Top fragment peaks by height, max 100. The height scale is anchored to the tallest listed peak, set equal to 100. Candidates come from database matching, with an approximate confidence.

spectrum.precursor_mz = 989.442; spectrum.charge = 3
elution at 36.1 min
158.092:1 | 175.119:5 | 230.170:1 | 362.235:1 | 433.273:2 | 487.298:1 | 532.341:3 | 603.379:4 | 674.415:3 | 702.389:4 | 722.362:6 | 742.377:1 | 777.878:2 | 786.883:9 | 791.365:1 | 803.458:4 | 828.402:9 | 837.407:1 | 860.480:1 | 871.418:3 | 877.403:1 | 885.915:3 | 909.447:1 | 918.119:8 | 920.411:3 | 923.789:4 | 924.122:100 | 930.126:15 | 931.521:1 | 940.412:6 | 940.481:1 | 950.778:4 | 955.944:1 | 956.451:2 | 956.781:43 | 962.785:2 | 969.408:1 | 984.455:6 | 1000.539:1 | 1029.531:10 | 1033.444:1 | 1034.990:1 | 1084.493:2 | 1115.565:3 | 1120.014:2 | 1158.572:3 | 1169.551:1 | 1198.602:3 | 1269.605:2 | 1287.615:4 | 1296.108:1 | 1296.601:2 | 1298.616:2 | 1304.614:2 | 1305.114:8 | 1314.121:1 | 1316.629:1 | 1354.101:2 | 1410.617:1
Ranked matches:
* [+304.2071]-GAVAAEGAS[+79.9663]DT[+79.9663]EREEPTESQGLAAR (0.99)
Modified residues: a TMTpro tag on the N-terminus, phosphorylation on S9 and phosphorylation on T11; Monoisotopic mass: 2965.3028 Da; Backbone bonds with an ion: 16 of 24; Organism: Homo sapiens
Ion assignments: 175.119 [y1], 487.298 [y5], 702.389 [y7], 1029.531 [y10], 1158.572 [y11], 1287.615 [y12], 722.362 [y13^2+], 786.883 [y14^2+], 362.235 [b1], 433.273 [b2], 532.341 [b3], 603.379 [b4], 674.415 [b5], 803.458 [b6], 860.480 [b7], 931.521 [b8], 158.092 [y1-NH3], 1269.605 [y12-H2O], 777.878 [y14-H2O^2+], 828.402 [y15-H3PO4^2+], 885.915 [y16-H3PO4^2+], 1033.444 [y19-H3PO4^2+], 1000.539 [b9-H3PO4], 1115.565 [b10-H3PO4], 791.365 [b13-H3PO4^2+], 920.411 [b15-H3PO4^2+], 956.781 [prec-H3PO4^3+]

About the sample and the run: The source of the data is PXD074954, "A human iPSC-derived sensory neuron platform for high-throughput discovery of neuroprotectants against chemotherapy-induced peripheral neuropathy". The specimen is from Homo sapiens. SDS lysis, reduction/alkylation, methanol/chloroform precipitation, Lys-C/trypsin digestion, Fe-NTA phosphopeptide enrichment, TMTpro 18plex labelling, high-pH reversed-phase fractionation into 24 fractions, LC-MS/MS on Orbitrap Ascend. Sample conditions: run type: fraction series; extract: Fe-NTA phosphopeptide enrichment; fraction: 17. Proteins were subjected to digestion with trypsin. The fragmentation method was HCD, and the measurements were made on Orbitrap Ascend.